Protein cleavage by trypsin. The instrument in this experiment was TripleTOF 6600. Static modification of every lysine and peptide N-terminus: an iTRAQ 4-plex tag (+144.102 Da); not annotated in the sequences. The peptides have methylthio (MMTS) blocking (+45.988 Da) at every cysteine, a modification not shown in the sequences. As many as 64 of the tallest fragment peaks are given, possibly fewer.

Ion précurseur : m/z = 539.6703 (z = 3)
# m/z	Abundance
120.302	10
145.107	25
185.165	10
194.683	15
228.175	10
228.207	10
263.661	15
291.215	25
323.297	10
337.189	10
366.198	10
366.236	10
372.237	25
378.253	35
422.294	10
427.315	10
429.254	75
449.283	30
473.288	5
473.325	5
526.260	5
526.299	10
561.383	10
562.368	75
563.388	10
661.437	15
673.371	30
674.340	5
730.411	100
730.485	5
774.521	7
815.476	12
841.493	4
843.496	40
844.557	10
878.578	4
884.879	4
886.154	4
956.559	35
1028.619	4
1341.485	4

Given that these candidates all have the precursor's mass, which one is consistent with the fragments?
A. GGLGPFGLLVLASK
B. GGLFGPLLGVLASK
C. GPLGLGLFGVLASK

A fits best. Matching the b and y ions to the spectrum gives 12 for A, 8 for B and 6 for C.

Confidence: 99%
Fragment matches: 291.215 (y(1)); 378.253 (y(2)); 449.283 (y(3)); 562.368 (y(4)); 661.437 (y(5)); 774.521 (y(6)); 372.237 (b(3)); 429.254 (b(4)); 673.371 (b(6)); 730.411 (b(7)); 843.496 (b(8)); 956.559 (b(9))